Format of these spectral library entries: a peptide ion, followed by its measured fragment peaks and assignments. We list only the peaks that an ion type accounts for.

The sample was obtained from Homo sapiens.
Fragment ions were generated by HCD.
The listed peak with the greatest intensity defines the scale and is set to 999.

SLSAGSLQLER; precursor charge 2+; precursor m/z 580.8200
- 131.082 (77) <SA-CO internal>
- 159.077 (69) <SA internal>
- 173.129 (857) <a(2)>
- 175.119 (105) <y(1)>
- 183.113 (24) <b(2)-H2O>
- 198.087 (22) <SAG-H2O internal>
- 201.123 (324) <b(2)>
- 215.139 (73) <LE-CO internal>
- 216.098 (26) <SAG internal>
- 242.150 (17) <LQ internal>
- 243.133 (30) <LE internal>
- 258.145 (30) <GSL internal>
- 270.145 (143) <b(3)-H2O>
- 288.156 (78) <b(3)>
- 303.130 (20) <SAGS internal>
- 304.161 (54) <y(2)>
- 341.182 (52) <b(4)-H2O>
- 353.180 (11) <QLE-H2O internal>
- 371.190 (10) <QLE internal>
- 398.204 (34) <b(5)-H2O>
- 416.214 (16) <b(5)>
- 417.245 (106) <y(3)>
- 437.245 (16) <y(8)^2>
- 471.753 (28) <y(9)-H2O^2>
- 480.758 (23) <y(9)^2>
- 545.305 (155) <y(4)>
- 571.810 (21) <prec-H2O^2>
- 658.388 (139) <y(5)>
- 745.419 (172) <y(6)>
- 784.429 (27) <y(7)-H2O>
- 785.417 (25) <y(7)-NH3>
- 802.441 (643) <y(7)>
- 873.479 (314) <y(8)>
- 942.499 (55) <y(9)-H2O>
- 960.511 (999) <y(9)>
Estimated confidence: almost certain, 99%

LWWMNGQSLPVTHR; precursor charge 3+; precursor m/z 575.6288
- 110.072 (164) <imm. H>
- 159.092 (238) <imm. W>
- 169.133 (65) <PV-CO internal>
- 172.071 (38) <NG internal>
- 173.128 (33) <SL-CO internal>
- 175.119 (199) <y(1)>
- 183.113 (19) <SL-H2O internal>
- 183.149 (139) <LP-CO internal>
- 186.087 (51) <GQ internal>
- 197.128 (47) <PV internal>
- 201.124 (20) <SL internal>
- 211.144 (112) <LP internal>
- 239.112 (18) <TH internal>
- 246.091 (17) <MN internal>
- 272.176 (255) <a(2)>
- 290.132 (56) <WM-CO internal>
- 296.667 (44) <y(5)-NH3^2>
- 300.170 (220) <b(2)>
- 303.113 (35) <MNG internal>
- 305.177 (47) <y(5)^2>
- 312.178 (62) <y(2)>
- 318.126 (21) <WM internal>
- 413.226 (158) <y(3)>
- 486.248 (49) <b(3)>
- 489.189 (19) <WMNG internal>
- 512.294 (59) <y(4)>
- 592.320 (70) <y(5)-NH3>
- 609.346 (999) <y(5)>
- 704.846 (17) <y(12)-NH3^2>
- 722.427 (81) <y(6)>
- 809.462 (174) <y(7)>
- 994.541 (64) <y(9)>
- 1108.591 (86) <y(10)>
Estimated confidence: almost certain, 99%